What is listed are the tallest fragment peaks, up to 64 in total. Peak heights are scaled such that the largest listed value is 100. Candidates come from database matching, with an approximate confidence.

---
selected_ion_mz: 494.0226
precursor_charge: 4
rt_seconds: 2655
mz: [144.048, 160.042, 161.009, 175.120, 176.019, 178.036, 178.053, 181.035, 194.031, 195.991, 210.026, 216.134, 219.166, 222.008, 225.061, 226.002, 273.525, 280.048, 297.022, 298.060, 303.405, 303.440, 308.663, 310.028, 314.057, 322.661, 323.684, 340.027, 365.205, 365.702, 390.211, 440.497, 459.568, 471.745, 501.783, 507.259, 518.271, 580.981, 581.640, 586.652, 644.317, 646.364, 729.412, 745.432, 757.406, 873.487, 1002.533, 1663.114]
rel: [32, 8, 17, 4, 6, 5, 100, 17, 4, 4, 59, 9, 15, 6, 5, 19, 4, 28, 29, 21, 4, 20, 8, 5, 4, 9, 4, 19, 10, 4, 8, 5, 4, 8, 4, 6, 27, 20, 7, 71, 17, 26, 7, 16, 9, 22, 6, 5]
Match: SKPERNFIQGAVKQNTR - probable, 90%
PTMs: none | Chemical formula: C84H141N29O26 | Intensity explained: 29% | Order taken from the database: S1-K2, P3-Q9, G10-A11, N15-T16
What each peak is:
mz,ion
175.12,y1
216.13,b2
323.68,y5++
390.21,y3
518.27,y4
586.65,y15+++
644.32,int. PERNF
646.36,y5
745.43,y6
757.41,y13-H2O++
873.49,y8

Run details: Organism(s): Drosophila virilis. The study asks how the dosage compensation complex selects X-chromosome binding sites in Drosophila virilis compared with D. melanogaster. FLAG-tagged virilis MSL2 was affinity-purified and its interacting proteins identified by label-free mass spectrometry against FLAG-only control pull-downs, with 4 biological replicates each. Sample details: treatment: FLAG-only control pull-down; extract: anti-FLAG affinity purification, on-bead tryptic digest. Protease for the digest: trypsin. Instrument = Q Exactive HF; fragmentation = HCD.